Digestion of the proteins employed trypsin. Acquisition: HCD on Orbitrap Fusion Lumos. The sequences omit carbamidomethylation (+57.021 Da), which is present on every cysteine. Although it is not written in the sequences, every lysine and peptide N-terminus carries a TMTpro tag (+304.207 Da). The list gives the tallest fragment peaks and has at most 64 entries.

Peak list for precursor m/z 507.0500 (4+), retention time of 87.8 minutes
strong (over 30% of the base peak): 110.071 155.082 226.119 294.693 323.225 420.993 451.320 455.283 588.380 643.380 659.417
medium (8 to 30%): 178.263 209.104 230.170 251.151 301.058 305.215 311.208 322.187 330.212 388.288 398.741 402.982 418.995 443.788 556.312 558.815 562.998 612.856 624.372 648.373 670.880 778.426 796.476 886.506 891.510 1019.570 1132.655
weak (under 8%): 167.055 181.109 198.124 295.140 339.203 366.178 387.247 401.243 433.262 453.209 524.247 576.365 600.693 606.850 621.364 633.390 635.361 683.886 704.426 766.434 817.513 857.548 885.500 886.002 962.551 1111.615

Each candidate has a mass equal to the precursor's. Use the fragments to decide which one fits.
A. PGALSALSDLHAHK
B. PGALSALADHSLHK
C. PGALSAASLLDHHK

A

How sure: 99%
Identified fragments:
Imm-H	110.071
y2++	294.693
intact tag	305.215
int(LHA)	322.187
y3++	330.212
int(DLH)	366.178
y4++	398.741
y1	451.320
int(SDLH)	453.209
y5++	455.283
y7++	556.312
y2	588.380
y8++	612.856
y9++	648.373
y3	659.417
b11++	683.886
y4	796.476
y7	1111.615